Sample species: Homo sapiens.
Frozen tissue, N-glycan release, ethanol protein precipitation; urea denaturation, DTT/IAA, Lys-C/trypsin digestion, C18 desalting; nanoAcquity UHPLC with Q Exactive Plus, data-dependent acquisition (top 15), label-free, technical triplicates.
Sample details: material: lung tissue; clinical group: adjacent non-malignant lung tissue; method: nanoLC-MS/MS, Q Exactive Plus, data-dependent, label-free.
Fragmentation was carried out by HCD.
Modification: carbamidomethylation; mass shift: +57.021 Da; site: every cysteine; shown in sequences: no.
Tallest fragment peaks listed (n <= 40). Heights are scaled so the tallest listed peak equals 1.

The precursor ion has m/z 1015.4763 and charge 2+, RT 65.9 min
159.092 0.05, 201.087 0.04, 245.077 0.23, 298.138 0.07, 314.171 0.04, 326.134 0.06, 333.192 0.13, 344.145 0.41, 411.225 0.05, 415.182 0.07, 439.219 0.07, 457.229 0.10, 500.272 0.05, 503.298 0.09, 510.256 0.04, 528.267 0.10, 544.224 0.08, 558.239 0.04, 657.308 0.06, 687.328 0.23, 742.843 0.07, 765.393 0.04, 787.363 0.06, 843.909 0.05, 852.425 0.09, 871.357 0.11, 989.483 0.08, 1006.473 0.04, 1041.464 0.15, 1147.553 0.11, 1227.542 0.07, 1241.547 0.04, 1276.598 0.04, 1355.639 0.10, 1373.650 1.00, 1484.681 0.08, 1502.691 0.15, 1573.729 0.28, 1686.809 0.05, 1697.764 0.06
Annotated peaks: 333.192 y2+ +WK, 503.298 y4+ +GI, 765.393 y6+ +FD, 852.425 y7+ +S, 989.483 y8+ +H, 1147.553 y10+ +GT, 1276.598 y11+ +E, 1373.650 y12+ +P, 687.328 y12++, 1502.691 y13+ +E, 1573.729 y14+ +A, 787.363 y14++, 1686.809 y15+ +I, 843.909 y15++, 245.077 b2+ +ED, 344.145 b3+ +V, 457.229 b4+ +I, 528.267 b5+ +A, 657.308 b6+ +E, 1041.464 b10+, 1697.764 b16+, 1355.639 y12-H2O+, 1484.681 y13-H2O+, 742.843 y13-H2O++, 326.134 b3-H2O+, 439.219 b4-H2O+, 510.256 b5-H2O+, 500.272 a5+, 1006.473 p-H2O++, 201.087 int(AE), 298.138 int(AEP), 314.171 int(IAE), 411.225 int(IAEP), 159.092 immonium W
Proposed peptide: EDVIAEPEGTHSFDGIWK (prob. 99%)
PTMs: none
Monoisotopic mass: 2028.9429 Da
Precursor error: -2.4 ppm
Intensity explained: 91%
Protein's organism: Homo sapiens
Precursor neutral mass: 2028.938 Da
Order not fixed by the main ion series: E1-D2, G9-T10, F13-D14, G15-I16, W17-K18